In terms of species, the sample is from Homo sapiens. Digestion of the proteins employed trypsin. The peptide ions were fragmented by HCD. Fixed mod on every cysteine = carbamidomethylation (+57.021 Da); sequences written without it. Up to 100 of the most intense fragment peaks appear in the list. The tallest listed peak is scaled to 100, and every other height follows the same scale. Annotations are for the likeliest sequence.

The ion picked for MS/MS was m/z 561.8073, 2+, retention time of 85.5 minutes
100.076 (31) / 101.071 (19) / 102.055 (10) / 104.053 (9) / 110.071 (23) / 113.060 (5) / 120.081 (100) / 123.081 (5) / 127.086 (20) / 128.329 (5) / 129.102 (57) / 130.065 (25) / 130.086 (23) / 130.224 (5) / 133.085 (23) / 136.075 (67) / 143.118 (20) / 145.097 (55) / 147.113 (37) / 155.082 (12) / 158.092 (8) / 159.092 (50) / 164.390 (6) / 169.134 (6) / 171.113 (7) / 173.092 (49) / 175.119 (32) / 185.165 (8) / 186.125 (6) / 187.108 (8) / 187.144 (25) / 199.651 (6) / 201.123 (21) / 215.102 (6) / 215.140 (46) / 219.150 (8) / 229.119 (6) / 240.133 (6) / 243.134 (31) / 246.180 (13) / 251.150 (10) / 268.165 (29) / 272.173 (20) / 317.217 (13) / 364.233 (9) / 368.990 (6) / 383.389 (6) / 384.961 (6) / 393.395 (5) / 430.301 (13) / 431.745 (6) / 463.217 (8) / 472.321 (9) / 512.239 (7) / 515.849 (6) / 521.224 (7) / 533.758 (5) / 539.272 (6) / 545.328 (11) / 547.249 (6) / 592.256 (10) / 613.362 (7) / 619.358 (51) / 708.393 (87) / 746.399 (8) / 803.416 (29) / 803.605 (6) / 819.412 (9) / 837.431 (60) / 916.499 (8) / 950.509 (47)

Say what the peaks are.
y6 (708.393) | imm Y (136.075) | y7 (837.431) | y1-H2O (129.102) | a2 (145.097) | b2 (173.092) | y8 (950.509) | y1 (147.113) | b3-H2O (268.165) | y1-NH3 (130.086) | y2 (246.180) | y4 (430.301) | y3 (317.217) | b2-H2O (155.082) | y5 (545.328) | imm E (102.055) | y7-H2O (819.412) | YDLA internal (463.217) | LEYD internal (521.224)

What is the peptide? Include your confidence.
{"ATLEYDLAVK": "very high"}